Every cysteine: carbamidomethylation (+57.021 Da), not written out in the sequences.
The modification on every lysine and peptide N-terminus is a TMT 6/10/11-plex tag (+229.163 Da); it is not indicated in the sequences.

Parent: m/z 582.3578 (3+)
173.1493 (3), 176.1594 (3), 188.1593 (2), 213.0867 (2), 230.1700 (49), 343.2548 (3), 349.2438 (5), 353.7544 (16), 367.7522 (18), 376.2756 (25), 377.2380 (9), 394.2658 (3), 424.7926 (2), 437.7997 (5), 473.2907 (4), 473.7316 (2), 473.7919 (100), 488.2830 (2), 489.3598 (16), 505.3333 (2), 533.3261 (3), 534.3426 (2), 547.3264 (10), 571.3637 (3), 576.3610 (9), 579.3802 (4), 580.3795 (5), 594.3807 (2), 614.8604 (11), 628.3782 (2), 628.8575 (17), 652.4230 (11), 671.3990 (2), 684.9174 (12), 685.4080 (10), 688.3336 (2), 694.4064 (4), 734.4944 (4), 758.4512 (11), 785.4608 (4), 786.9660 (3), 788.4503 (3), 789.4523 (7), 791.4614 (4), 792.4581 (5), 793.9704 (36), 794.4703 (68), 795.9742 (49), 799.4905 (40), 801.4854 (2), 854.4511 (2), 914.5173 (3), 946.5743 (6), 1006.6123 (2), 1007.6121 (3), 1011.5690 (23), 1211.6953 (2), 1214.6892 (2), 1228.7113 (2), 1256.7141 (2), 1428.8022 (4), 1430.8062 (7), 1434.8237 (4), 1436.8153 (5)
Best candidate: FKPDFYLK (confidence 0.99)
Mods: only the fixed ones
Molecular formula: C78[13C]12H136N13[15N]3O18
Calculated mass: 1744.0532 Da
Matched intensity: 52%
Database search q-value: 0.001
Residues whose order the peaks leave open: none
Peak annotations:
173.1493 3 unassigned
176.1594 3 unassigned
188.1593 2 unassigned
213.0867 2 internal PD
230.1700 49 whole tag
343.2548 3 unassigned
349.2438 5 a1
353.7544 16 unassigned
367.7522 18 b2^2
376.2756 25 y1
377.2380 9 b1
394.2658 3 unassigned
424.7926 2 unassigned
437.7997 5 unassigned
473.2907 4 unassigned
473.7316 2 unassigned
473.7919 100 b4^2
488.2830 2 unassigned
489.3598 16 y2
505.3333 2 unassigned
533.3261 3 unassigned
534.3426 2 unassigned
547.3264 10 b5^2
571.3637 3 unassigned
576.3610 9 unassigned
579.3802 4 unassigned
580.3795 5 unassigned
594.3807 2 unassigned
614.8604 11 unassigned
628.3782 2 unassigned
628.8575 17 b6^2
652.4230 11 y3
671.3990 2 unassigned
684.9174 12 y7^2
685.4080 10 unassigned
688.3336 2 unassigned
694.4064 4 unassigned
734.4944 4 b2
758.4512 11 unassigned
785.4608 4 unassigned
786.9660 3 unassigned
788.4503 3 unassigned
789.4523 7 unassigned
791.4614 4 unassigned
792.4581 5 unassigned
793.9704 36 unassigned
794.4703 68 unassigned
795.9742 49 unassigned
799.4905 40 y4
801.4854 2 unassigned
854.4511 2 unassigned
914.5173 3 y5
946.5743 6 b4
1006.6123 2 unassigned
1007.6121 3 unassigned
1011.5690 23 y6
1211.6953 2 unassigned
1214.6892 2 unassigned
1228.7113 2 a6
1256.7141 2 b6
1428.8022 4 unassigned
1430.8062 7 unassigned
1434.8237 4 unassigned
1436.8153 5 unassigned

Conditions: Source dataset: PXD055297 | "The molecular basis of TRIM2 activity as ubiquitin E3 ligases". Species listed for the study: Homo sapiens and Mus musculus. Sample conditions: method: TMT isobaric labelling, high pH reversed-phase fractionation, nanoLC-MS/MS DDA; fraction: fraction 7. The peptides result from digestion with trypsin. The technique used to fragment the peptides was HCD.